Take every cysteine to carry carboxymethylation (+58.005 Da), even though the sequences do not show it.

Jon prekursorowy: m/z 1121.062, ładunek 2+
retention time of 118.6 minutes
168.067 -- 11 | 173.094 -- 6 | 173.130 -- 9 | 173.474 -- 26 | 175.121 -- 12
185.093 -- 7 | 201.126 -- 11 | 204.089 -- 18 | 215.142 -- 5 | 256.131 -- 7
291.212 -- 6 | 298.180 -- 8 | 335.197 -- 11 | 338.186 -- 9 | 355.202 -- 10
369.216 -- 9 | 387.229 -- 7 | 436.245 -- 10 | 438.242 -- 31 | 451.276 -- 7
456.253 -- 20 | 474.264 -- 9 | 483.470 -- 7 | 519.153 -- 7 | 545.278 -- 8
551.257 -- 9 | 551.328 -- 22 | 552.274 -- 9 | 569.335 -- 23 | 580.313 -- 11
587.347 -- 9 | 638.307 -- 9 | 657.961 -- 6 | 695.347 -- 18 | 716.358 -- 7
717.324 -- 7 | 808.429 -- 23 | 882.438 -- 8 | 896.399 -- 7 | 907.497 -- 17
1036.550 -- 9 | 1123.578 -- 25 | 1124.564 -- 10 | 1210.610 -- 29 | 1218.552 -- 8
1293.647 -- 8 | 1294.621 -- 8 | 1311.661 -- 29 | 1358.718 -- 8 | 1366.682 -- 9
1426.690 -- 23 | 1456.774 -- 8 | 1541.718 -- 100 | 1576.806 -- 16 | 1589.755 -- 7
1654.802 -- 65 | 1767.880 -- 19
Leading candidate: SIATTLIDDTSSEVLDELYR
ID confidence: 0.99
Modified residues: none; Formula: C96H157N23O38; Intensity explained: 62%; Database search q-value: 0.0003; Source protein: Tumor necrosis factor alpha-induced protein 8 (TNFAIP8, A0A4X1U9F7); Residues: 51-70; Species: Sus scrofa; Order not fixed by the main ion series: S1-I2, A3-T5
Assignments:
173.09  internal AT
173.13  a2
175.12  y1
201.13  b2
215.14  internal TL
338.19  y2
355.20  b4-H2O
387.23  internal IATT
451.28  y3
456.25  b5-H2O
474.26  b5
569.34  b6-H2O
580.31  y4
587.35  b6
695.35  y5
808.43  y6
907.50  y7
1036.55  y8
1123.58  y9
1210.61  y10
1293.65  y11-H2O
1294.62  y11-NH3
1311.66  y11
1426.69  y12
1541.72  y13
1654.80  y14
1767.88  y15

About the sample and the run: Derived from Sus scrofa. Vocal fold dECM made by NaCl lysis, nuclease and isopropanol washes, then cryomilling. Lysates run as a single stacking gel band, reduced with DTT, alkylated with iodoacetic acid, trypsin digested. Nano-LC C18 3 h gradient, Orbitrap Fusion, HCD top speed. Proteins were subjected to digestion with trypsin. Analysis was carried out on Orbitrap Fusion.